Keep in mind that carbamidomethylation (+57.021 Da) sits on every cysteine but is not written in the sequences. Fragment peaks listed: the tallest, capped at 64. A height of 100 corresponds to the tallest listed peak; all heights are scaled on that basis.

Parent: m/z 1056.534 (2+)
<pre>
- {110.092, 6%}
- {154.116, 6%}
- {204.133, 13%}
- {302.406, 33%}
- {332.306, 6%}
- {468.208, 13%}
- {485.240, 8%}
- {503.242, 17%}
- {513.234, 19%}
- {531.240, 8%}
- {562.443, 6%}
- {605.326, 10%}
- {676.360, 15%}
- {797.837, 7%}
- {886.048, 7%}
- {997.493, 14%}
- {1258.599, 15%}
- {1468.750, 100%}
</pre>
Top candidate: GSADSILPINFSYAASGSGIGK
P(correct): 90%
Other possibilities: -
Modified residues: none; Matched intensity: 70%; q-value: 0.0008; Observed mass: 2111.053 Da; Residues the ladder does not order: G1-I6, P8-I9, N10-F11, S12-A14, S16-I20, G21-K22
Annotated peaks:
| m/z | ion |
|---|---|
| 204.133 | y2 |
| 605.326 | y7 |
| 676.360 | y8 |
| 997.493 | y11 |
| 1258.599 | y13 |
| 1468.750 | y15 |
| 531.240 | b6 |
| 513.234 | b6-18 |
| 503.242 | a6 |

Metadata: The digest was prepared with trypsin. Spectrometer: Orbitrap Fusion. Note that fragments of known charge are reported as if singly charged.